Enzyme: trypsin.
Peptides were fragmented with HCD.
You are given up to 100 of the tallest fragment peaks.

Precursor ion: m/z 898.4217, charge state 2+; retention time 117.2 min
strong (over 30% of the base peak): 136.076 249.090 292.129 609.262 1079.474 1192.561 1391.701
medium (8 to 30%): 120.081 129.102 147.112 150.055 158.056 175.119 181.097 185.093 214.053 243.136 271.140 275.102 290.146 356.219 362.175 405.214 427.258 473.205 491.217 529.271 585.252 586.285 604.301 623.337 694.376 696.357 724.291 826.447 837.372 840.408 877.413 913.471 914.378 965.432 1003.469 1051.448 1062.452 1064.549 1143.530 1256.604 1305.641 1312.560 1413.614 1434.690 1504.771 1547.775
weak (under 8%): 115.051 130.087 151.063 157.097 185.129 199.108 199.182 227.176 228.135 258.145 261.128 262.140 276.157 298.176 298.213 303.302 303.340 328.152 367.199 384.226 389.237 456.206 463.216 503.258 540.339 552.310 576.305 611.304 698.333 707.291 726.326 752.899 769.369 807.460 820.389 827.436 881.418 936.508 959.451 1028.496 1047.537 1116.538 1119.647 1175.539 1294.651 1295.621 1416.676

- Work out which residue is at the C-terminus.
  Arginine, R.

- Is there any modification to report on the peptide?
  Yes. On the peptide: oxidation on M2.

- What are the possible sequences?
  TM[+15.9949]LELLNQLDGFDDR
Confidence in the match: fairly confident, 90%

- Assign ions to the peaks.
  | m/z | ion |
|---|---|
| 120.081 | imm(F) |
| 175.119 | y1 |
| 185.093 | b2-64 |
| 249.090 | b2 |
| 290.146 | y2 |
| 298.176 | b3-64 |
| 356.219 | internal LEL |
| 362.175 | b3 |
| 473.205 | b4-18 |
| 491.217 | b4 |
| 576.305 | a5 |
| 586.285 | b5-18 |
| 604.301 | b5 |
| 609.262 | y5 |
| 724.291 | y6 |
| 837.372 | y7 |
| 965.432 | y8 |
| 1062.452 | y9-17 |
| 1079.474 | y9 |
| 1175.539 | y10-17 |
| 1192.561 | y10 |
| 1305.641 | y11 |
| 1391.701 | b12 |
| 1416.676 | y12-18 |
| 1434.690 | y12 |
| 1547.775 | y13 |
Likely also present: YQLPTEQEIAAYIEK, 2+, precursor 898.47. Ions: y1 147.112, y2 276.157, b2 292.129, y3 389.237, b3 405.214, y5 623.337, y6 694.376, y7 807.460, y8 936.508, y11 1294.651